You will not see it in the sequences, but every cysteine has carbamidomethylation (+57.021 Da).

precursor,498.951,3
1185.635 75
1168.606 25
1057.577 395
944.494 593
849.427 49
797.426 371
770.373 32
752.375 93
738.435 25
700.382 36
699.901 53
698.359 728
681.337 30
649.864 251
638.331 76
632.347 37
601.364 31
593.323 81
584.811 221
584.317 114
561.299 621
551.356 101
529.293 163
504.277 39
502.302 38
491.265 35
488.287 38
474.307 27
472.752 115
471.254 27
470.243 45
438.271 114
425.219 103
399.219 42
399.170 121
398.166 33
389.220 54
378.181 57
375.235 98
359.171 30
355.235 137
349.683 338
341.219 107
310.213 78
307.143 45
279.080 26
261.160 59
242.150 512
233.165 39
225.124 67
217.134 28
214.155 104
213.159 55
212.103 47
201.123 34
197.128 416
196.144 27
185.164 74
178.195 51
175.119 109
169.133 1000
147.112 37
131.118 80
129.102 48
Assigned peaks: 175.12 = y1 +R; 375.24 = y3 +SL; 504.28 = y4 +E; 561.30 = y5 +G; 698.36 = y6 +H; 349.68 = y6 2+; 797.43 = y7 +V; 399.22 = y7 2+; 944.49 = y8 +F; 472.75 = y8 2+; 1057.58 = y9 +I; 529.29 = y9 2+; 1185.64 = y10 +Q; 593.32 = y10 2+; 649.86 = y11 2+ +L; 197.13 = b2 +PV; 310.21 = b3 +L; 438.27 = b4 +Q; 551.36 = b5 +I; 681.34 = y6-NH3; 1168.61 = y10-NH3; 584.32 = y10-H2O 2+; 584.81 = y10-NH3 2+; 169.13 = a2; 185.16 = internal-VL-CO; 201.12 = internal-SL; 213.16 = internal-VL; 214.16 = internal-LQ-CO; 233.17 = internal-IF-CO; 242.15 = internal-LQ; 261.16 = internal-IF; 341.22 = internal-VLQ; 355.24 = internal-LQI; 389.22 = internal-QIF; 488.29 = internal-QIFV; 502.30 = internal-LQIF
Candidate sequences:
1. PVLQIFVHGESLR (secure)
Modified residues: none
Theoretical neutral mass: 1493.8354 Da
Share of listed intensity explained: 84%
Neutral mass: 1493.831 Da
Peptide ends: one end was not made by the enzyme
Order not fixed by the main ion series: P1-V2, S11-L12

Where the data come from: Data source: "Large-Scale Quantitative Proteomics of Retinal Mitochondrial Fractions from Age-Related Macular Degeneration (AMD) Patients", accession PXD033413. Sampled organism(s): Homo sapiens. Recorded for this sample: material: retinal pigment epithelium, organelle-enriched fraction; clinical group: early AMD (Minnesota Grading System stage 2). The proteins were cleaved with trypsin. Mass spectrometer used: Orbitrap Fusion Lumos.